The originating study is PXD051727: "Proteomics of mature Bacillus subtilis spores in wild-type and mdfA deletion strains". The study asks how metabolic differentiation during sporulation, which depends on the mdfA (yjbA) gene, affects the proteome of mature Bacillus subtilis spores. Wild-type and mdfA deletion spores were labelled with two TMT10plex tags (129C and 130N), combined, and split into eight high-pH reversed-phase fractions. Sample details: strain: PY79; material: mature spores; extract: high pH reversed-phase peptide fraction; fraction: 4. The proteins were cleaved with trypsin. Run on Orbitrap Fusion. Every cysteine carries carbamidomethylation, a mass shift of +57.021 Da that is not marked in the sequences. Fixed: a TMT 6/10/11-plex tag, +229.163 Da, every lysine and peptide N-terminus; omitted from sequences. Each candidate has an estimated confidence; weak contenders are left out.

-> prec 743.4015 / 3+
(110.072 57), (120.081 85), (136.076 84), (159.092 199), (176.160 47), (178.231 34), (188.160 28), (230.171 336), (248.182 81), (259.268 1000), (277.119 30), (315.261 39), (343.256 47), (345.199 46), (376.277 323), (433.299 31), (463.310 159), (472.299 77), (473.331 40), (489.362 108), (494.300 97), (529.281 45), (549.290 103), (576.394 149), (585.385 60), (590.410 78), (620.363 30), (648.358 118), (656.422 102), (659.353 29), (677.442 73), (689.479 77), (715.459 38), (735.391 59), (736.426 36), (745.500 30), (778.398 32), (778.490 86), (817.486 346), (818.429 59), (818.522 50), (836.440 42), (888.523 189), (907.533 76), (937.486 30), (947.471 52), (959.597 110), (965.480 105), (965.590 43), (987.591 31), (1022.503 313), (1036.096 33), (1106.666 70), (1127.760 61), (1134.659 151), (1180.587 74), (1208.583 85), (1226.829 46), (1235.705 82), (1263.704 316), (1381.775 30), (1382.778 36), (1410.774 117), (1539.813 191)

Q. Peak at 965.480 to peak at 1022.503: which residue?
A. Peak-to-peak difference 57.023; matches glycine (G), residue mass 57.021.

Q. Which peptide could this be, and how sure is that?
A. N[+0.9840]GFVSTEGWLETSTLK
Conf.: almost certain

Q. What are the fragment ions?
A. 120.081 = immonium F | 159.092 = immonium W | 230.171 = whole tag | 345.199 = b1 | 376.277 = y1 | 489.362 = y2 | 549.290 = b3 | 590.410 = y3 | 620.363 = a4 | 648.358 = b4 | 677.442 = y4 | 735.391 = b5 | 778.490 = y5 | 818.429 = b6-H2O | 836.440 = b6 | 907.533 = y6 | 937.486 = a7 | 947.471 = b7-H2O | 965.480 = b7 | 1022.503 = b8 | 1180.587 = a9 | 1208.583 = b9